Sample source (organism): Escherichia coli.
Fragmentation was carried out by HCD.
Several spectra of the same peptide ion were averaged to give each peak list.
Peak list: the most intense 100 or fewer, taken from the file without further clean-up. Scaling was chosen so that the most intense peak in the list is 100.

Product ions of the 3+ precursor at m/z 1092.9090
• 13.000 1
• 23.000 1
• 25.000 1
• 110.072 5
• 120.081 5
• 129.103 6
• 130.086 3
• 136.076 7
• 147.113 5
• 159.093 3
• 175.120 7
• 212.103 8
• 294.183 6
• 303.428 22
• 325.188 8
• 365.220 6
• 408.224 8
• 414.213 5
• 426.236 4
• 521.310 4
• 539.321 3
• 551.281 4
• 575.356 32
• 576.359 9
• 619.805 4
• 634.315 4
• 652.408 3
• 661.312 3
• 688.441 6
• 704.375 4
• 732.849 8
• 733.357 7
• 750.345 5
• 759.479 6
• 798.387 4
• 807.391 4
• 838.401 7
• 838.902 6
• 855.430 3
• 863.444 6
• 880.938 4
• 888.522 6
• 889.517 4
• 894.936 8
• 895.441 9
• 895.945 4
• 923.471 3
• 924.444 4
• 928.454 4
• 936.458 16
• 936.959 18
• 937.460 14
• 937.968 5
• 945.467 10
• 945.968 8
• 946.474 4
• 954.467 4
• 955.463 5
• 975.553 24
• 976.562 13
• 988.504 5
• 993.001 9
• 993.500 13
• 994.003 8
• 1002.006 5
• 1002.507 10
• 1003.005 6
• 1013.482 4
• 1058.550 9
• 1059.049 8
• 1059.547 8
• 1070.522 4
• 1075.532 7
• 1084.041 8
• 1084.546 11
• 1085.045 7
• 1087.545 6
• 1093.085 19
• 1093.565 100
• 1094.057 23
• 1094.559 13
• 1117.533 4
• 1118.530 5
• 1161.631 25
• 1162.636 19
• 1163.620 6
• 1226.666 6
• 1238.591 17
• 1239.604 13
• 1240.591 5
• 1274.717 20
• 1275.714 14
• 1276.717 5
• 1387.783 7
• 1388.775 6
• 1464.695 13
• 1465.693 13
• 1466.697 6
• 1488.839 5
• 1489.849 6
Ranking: {"YLHTLHTM[Oxidation]GPAPEPNLTILWSEALPIAFK": 0.98}
Assignments:
| m/z | ion |
|---|---|
| 110.072 | immonium H |
| 120.081 | immonium F |
| 129.103 | y1-H2O+ |
| 130.086 | y1-NH3+ |
| 136.076 | immonium Y |
| 147.113 | y1+ |
| 159.093 | immonium W |
| 212.103 | internal PN |
| 294.183 | y2+ |
| 325.188 | internal PNL |
| 365.220 | y3+ |
| 414.213 | b3+ |
| 426.236 | internal PNLT |
| 539.321 | internal PNLTI |
| 551.281 | internal PEPNL |
| 575.356 | y5+ |
| 576.359 | y5+ isotope |
| 619.805 | b11++ |
| 652.408 | internal PNLTIL |
| 688.441 | y6+ |
| 732.849 | b13++ |
| 733.357 | b13++ isotope |
| 759.479 | y7+ |
| 838.401 | b15++ |
| 838.902 | b15++ isotope |
| 888.522 | y8+ |
| 889.517 | y8+ isotope |
| 894.936 | b16++ |
| 895.441 | b16++ isotope |
| 895.945 | b16++ 2nd isotope |
| 936.458 | b17-H2O++ |
| 936.959 | b17-H2O++ isotope |
| 937.460 | b17-H2O++ 2nd isotope |
| 937.968 | b17-H2O++ 3rd isotope |
| 945.467 | b17++ |
| 945.968 | b17++ isotope |
| 946.474 | b17++ 2nd isotope |
| 975.553 | y9+ |
| 976.562 | y9+ isotope |
| 993.001 | b18-H2O++ |
| 993.500 | b18-NH3++ |
| 994.003 | b18-NH3++ isotope |
| 1002.006 | b18++ |
| 1002.507 | b18++ isotope |
| 1003.005 | b18++ 2nd isotope |
| 1013.482 | b8+ |
| 1058.550 | b19++ |
| 1059.049 | b19++ isotope |
| 1059.547 | b19++ 2nd isotope |
| 1070.522 | b9+ |
| 1161.631 | y10+ |
| 1162.636 | y10+ isotope |
| 1163.620 | y10+ 2nd isotope |
| 1238.591 | b11+ |
| 1239.604 | b11+ isotope |
| 1240.591 | b11+ 2nd isotope |
| 1274.717 | y11+ |
| 1275.714 | y11+ isotope |
| 1276.717 | y11+ 2nd isotope |
| 1387.783 | y12+ |
| 1388.775 | y12+ isotope |
| 1464.695 | b13+ |
| 1465.693 | b13+ isotope |
| 1466.697 | b13+ 2nd isotope |
| 1488.839 | y13+ |
| 1489.849 | y13+ isotope |